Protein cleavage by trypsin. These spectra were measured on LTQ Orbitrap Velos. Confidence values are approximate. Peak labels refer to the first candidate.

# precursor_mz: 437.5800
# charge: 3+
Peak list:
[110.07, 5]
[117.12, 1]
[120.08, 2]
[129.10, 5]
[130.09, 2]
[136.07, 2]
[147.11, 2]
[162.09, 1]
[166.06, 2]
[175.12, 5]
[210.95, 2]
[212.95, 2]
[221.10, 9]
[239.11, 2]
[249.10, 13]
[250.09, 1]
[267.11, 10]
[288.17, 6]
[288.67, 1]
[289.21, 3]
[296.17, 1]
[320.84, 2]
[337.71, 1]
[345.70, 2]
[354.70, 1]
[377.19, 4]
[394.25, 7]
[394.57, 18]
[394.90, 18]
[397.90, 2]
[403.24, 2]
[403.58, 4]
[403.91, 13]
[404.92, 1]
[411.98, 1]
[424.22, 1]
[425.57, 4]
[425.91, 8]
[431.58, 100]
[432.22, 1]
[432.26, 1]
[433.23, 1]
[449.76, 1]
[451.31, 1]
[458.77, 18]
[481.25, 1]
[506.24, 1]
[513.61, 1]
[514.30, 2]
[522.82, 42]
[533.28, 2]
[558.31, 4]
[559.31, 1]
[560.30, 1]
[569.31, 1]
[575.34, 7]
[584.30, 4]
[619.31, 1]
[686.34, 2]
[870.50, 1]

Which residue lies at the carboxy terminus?
That is arginine (R).

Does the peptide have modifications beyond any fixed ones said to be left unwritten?
Modifications to report: none.

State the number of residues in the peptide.
10 residues in total.

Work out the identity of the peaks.
175.12 is y1, 575.34 is y4, 288.17 is y4++, 337.71 is y5++, 394.25 is y6++, 458.77 is y7++, 522.82 is y8++, 394.57 is y9+++, 267.11 is b2, 558.31 is y4-NH3, 449.76 is y7-H2O++, 514.30 is y8-NH3++, 249.10 is b2-H2O, 377.19 is b3-H2O, 506.24 is b4-H2O, 619.31 is b5-H2O, 560.30 is b9-NH3++, 239.11 is a2, 431.58 is prec-H2O+++, 110.07 is imm(H), 120.08 is imm(F), 394.90 is y9+++ 13C

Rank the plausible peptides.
{"EHKEIVPFRR": "very high, 99%"}